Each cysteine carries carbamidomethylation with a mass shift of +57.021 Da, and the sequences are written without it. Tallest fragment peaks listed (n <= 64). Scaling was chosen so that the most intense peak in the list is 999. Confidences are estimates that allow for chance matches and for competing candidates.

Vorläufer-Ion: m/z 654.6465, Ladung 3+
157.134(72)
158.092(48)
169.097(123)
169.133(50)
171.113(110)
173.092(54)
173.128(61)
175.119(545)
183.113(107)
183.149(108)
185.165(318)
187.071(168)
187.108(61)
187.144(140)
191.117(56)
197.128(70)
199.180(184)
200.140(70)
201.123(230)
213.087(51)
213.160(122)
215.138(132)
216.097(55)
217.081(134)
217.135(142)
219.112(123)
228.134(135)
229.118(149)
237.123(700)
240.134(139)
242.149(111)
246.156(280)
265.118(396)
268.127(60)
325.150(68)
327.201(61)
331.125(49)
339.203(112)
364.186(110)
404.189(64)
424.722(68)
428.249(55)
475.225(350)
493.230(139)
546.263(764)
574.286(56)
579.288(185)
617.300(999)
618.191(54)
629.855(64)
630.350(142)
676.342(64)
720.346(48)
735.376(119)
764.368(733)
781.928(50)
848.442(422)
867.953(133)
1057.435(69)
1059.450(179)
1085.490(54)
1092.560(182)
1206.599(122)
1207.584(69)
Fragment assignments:
175.119,y1 +R
404.189,y3 +ND
475.225,y4 +A
546.263,y5 +A
617.300,y6 +A
764.368,y7 +F
265.118,b2 +TY
364.186,b3 +V
493.230,b4 +E
158.092,y1-NH3
574.286,b5-H2O
237.123,a2
191.117,internal-FA-CO
200.140,internal-NL-CO
201.123,internal-VE-CO
217.081,internal-SE
219.112,internal-FA
228.134,internal-NL
229.118,internal-VE
331.125,internal-SEN
Rank 1: TYVEVYSENLFAAANDR (99%)
Mods: none
Formula: C87H128N22O30
Calculated mass: 1960.9167 Da
Bonds covered: 9 of 16
Protein's organism: Ruegeria pomeroyi
Order not shown by the fragments: T1-Y2, V5-L10, N15-D16

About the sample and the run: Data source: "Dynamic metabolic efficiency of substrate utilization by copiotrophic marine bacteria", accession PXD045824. Organisms in this study: Alteromonas macleodii and Ruegeria pomeroyi DSS-3. Recorded for this sample: strain: DSS-3; material: cells; medium: acetate. Proteins were subjected to digestion with trypsin. Acquired on Orbitrap Fusion.